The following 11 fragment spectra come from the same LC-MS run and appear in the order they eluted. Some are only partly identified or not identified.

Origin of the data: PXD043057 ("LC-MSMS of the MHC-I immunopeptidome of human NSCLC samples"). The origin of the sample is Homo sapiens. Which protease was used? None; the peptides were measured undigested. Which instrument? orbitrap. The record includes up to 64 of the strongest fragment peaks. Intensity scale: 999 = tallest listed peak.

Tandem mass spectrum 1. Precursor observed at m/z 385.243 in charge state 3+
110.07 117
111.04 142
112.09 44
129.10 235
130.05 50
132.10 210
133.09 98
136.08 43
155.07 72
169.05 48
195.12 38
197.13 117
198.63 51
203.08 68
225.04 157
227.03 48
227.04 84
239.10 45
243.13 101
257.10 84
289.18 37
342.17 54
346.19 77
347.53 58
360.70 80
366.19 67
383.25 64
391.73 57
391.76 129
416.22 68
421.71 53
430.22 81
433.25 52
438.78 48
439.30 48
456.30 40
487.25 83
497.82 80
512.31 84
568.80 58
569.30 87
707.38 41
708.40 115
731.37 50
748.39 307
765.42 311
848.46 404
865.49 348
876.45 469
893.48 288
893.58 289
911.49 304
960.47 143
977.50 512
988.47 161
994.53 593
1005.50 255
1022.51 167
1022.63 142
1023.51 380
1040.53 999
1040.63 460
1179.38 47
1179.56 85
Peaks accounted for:
132.10	y1 +L
195.12	y3++ +KE
383.25	b6++
893.58	b7 +K
1022.63	b8 +E
243.13	y2-H2O
438.78	b7-NH3++
112.09	imm(R-NH3)
Rank 1: KRRLPNKEL
Probability: 45%
Runners-up: none
Measured neutral mass: 1152.707 Da

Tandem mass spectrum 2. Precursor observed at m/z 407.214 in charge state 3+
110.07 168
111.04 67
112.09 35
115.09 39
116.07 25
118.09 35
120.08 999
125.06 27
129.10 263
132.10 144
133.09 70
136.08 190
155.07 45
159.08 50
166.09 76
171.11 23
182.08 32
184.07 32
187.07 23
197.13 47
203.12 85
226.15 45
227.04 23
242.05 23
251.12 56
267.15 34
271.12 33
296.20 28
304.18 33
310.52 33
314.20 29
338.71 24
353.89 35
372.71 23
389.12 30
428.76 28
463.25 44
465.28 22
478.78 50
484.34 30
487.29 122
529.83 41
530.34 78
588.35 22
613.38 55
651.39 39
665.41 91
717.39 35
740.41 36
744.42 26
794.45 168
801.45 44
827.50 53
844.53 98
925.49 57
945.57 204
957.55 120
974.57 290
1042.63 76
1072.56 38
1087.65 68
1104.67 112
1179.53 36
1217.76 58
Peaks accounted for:
182.08	y1 +Y
665.41	y5
794.45	y6 +E
925.49	y7 +M
463.25	y7++
1072.56	y8 +F
267.15	a2
484.34	int KRAK
112.09	imm(R-NH3)
120.08	imm(F)
136.08	imm(Y)
Rank 1: FFMEKRAKY
Probability: 95%
Runners-up: none
Modified residues: none
Monoisotopic mass: 1218.6219 Da
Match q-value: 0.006
Species: Homo sapiens
Measured neutral mass: 1218.620 Da

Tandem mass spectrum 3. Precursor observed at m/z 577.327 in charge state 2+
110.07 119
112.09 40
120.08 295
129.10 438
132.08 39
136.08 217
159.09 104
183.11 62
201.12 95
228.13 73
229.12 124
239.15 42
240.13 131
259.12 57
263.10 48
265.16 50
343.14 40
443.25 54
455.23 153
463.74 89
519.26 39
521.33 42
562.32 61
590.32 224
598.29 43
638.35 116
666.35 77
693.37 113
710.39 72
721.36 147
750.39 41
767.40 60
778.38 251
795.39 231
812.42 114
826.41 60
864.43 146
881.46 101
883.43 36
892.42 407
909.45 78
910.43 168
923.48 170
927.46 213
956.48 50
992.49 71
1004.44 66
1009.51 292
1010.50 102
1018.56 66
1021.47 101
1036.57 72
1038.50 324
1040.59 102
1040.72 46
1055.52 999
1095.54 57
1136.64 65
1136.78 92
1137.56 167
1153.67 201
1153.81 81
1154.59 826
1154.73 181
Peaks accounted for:
666.35	b5
795.39	b6 +E
923.48	b7 +K
1036.57	b8 +I
1018.56	b8-H2O
638.35	a5
767.40	a6
110.07	imm(H)
112.09	imm(R-NH3)
159.09	imm(W)
Rank 1: HRSWVEKIV
Probability: 65%
Runners-up: none
Measured neutral mass: 1152.639 Da

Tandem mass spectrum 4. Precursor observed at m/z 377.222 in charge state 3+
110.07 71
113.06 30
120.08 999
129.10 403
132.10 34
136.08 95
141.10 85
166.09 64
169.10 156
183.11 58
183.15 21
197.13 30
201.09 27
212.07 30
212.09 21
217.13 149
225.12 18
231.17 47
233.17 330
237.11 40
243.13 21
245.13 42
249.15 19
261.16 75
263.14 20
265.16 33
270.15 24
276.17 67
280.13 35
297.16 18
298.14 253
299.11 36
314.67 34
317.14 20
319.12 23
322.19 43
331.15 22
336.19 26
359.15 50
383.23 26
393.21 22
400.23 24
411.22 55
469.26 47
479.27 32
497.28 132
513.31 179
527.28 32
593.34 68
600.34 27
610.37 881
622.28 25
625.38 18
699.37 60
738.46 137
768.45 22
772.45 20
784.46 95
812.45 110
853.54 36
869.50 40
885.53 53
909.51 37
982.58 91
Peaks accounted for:
132.10	y1 +I
513.31	y4 +PQR
610.37	y5 +P
738.46	y6 +K
885.53	y7 +F
982.58	y8 +P
245.13	b2 +FP
593.34	y5-NH3
217.13	a2
276.17	int FK
479.27	int PPQR
120.08	imm(F)
Rank 1: FPFKPPQRI
Probability: 98%
Runners-up: none
Modified residues: none
Monoisotopic mass: 1128.6444 Da
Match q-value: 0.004
Species: Homo sapiens
Measured neutral mass: 1128.644 Da

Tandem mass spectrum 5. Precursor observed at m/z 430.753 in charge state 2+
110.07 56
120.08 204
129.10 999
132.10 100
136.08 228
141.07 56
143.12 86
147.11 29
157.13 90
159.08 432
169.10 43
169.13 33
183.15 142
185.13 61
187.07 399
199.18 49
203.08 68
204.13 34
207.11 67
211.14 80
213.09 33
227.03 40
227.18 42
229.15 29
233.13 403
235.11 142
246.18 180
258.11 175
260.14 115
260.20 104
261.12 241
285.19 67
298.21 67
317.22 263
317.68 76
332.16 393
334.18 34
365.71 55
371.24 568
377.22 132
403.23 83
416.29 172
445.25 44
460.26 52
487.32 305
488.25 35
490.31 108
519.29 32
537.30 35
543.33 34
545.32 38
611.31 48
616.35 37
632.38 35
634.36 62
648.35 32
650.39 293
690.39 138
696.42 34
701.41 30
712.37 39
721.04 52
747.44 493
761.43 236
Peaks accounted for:
132.10	y1 +I
543.33	y5
690.39	y6 +F
761.43	y7 +A
545.32	b5
143.12	a2
120.08	imm(F)
Rank 1: VAFRAPSI
Probability: 80%
Runners-up: none
Measured neutral mass: 859.491 Da

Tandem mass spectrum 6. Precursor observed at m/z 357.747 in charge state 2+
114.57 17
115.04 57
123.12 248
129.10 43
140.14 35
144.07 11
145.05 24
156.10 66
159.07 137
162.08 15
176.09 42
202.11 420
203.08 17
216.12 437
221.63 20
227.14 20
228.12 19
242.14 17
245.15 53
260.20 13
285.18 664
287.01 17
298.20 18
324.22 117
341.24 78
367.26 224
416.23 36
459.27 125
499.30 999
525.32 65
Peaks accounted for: nothing assigned
Rank 1: no reliable match
Measured neutral mass: 713.479 Da

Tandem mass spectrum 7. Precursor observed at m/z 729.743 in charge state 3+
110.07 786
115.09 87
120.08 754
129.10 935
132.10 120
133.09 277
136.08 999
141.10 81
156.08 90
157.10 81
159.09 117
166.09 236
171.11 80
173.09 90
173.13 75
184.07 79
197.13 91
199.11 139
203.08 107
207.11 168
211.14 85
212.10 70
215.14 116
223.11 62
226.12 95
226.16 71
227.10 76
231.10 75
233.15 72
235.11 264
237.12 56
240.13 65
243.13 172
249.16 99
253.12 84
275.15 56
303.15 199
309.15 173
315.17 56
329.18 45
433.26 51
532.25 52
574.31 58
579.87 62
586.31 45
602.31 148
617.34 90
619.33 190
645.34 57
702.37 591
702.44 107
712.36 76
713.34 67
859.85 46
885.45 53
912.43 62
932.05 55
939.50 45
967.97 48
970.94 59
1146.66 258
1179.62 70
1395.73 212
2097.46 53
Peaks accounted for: nothing assigned
Rank 1: no reliable match
Measured neutral mass: 2186.207 Da

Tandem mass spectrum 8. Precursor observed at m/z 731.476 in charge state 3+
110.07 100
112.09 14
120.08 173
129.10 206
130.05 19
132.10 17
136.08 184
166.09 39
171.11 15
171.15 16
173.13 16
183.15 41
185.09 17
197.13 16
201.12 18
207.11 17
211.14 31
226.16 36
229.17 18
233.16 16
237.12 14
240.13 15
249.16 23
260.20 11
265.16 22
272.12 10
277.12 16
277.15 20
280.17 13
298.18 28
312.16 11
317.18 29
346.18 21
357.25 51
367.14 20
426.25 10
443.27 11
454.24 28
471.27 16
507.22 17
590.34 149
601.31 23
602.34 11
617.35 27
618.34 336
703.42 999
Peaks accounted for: nothing assigned
Rank 1: unknown
Measured neutral mass: 2191.406 Da

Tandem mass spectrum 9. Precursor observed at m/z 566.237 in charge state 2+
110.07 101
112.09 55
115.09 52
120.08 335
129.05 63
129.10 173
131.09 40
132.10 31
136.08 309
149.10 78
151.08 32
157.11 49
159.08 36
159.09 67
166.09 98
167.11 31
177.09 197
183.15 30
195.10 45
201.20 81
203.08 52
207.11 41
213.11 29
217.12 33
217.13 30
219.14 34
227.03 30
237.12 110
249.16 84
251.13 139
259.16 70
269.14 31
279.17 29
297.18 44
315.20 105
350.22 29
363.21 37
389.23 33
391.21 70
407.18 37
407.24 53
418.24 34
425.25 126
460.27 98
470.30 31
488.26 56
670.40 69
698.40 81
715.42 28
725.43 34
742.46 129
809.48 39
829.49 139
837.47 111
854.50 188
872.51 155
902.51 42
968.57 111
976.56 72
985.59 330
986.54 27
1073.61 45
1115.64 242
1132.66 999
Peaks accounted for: nothing assigned
Rank 1: not identified
Measured neutral mass: 1130.459 Da

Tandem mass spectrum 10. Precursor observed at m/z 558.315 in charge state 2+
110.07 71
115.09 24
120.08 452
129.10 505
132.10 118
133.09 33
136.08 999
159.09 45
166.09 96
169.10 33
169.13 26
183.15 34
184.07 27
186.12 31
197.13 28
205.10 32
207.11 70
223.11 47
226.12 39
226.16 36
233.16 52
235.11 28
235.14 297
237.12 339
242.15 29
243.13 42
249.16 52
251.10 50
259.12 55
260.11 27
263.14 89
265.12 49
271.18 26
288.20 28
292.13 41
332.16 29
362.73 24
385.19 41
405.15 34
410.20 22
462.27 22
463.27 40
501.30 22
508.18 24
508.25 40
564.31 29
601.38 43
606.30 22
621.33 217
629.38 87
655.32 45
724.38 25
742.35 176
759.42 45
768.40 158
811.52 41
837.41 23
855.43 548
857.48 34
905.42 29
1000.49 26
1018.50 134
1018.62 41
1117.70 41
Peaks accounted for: nothing assigned
Rank 1: no reliable match
Measured neutral mass: 1114.615 Da
A peptide near this m/z would explain some peaks: VYSFGFERL, 2+, precursor 559.29. Ions: y1 132.10, b2 263.14, y2 288.20, y4 564.31, y5 621.33, y6 768.40, y7 855.43, y8 1018.50

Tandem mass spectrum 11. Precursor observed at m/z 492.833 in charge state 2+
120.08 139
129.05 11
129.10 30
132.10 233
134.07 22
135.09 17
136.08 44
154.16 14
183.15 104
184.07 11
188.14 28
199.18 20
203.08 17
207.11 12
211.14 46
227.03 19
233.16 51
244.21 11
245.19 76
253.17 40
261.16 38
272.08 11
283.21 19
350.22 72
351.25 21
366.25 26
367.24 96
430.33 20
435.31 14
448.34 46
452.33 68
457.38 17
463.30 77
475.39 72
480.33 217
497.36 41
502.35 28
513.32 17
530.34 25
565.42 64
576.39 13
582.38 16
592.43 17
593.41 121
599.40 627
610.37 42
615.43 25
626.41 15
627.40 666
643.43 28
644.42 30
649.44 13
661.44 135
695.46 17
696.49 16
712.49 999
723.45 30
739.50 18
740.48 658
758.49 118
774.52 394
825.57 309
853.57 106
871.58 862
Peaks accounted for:
132.10	y1 +I
245.19	y2 +L
661.44	y5 +RLF
774.52	y6 +L
871.58	y7 +P
211.14	b2 +LP
480.33	b4 +LR
593.41	b5 +L
740.48	b6 +F
853.57	b7 +L
644.42	y5-NH3
463.30	b4-NH3
576.39	b5-NH3
723.45	b6-NH3
183.15	a2
452.33	a4
565.42	a5
712.49	a6
825.57	a7
233.16	int LF-CO
261.16	int LF
367.24	int PLR
530.34	int LRLF
627.40	int PLRLF
120.08	imm(F)
Rank 1: LPLRLFLI
Probability: 98%
Runners-up: none
Modified residues: none
Monoisotopic mass: 983.6532 Da
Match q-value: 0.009
Species: Homo sapiens
Measured neutral mass: 983.651 Da